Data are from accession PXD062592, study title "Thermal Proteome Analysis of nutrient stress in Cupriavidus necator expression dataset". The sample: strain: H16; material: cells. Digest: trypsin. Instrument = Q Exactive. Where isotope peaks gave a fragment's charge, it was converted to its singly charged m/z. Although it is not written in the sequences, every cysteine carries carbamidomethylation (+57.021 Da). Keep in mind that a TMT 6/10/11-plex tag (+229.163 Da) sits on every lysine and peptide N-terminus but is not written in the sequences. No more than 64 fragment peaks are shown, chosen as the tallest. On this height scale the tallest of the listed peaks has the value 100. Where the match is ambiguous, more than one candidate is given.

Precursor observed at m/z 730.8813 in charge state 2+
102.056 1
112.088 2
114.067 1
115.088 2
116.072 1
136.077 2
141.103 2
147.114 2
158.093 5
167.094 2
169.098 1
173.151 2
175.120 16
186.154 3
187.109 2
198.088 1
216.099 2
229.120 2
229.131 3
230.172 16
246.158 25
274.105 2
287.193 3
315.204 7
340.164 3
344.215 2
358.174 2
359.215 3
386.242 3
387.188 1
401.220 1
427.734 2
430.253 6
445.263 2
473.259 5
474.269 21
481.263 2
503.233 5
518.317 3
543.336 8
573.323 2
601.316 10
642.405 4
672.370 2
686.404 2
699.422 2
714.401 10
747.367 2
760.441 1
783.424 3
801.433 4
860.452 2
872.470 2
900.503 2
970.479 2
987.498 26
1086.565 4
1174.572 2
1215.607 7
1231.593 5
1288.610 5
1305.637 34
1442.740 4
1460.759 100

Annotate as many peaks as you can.
ion	m/z
prec	1460.76
b8	987.50
y2	246.16
y4	474.27
y1	175.12
whole tag	230.17
b4	601.32
b5	714.40
b10	1215.61
b3	473.26
y1-NH3	158.09
b9	1086.57
b6	801.43
y2-NH3	229.13
b6-H2O	783.42
b1	287.19
int. SAD	274.11
y7	747.37
b7	872.47
y8	860.45
b8-NH3	970.48
a3	445.26
R-NH3 immonium	112.09
y11	1174.57
b2	344.22
a5	686.40
y3-NH3	358.17
a4	573.32
E immonium	102.06
int. LSAD	387.19

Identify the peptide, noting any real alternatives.
* GGEQLSADVEAR (confidence 99%)

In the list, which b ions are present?
b1, b2, b3, b4, b5, b6, b7, b8, b9 and b10.

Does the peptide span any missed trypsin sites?
It has none.

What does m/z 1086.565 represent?
For m/z 1086.565, the assignment is b9: the first 9 residues (GGEQLSADV), charge 1+.

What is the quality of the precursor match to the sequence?
+0.7 ppm, based on a calculated m/z of 730.8808.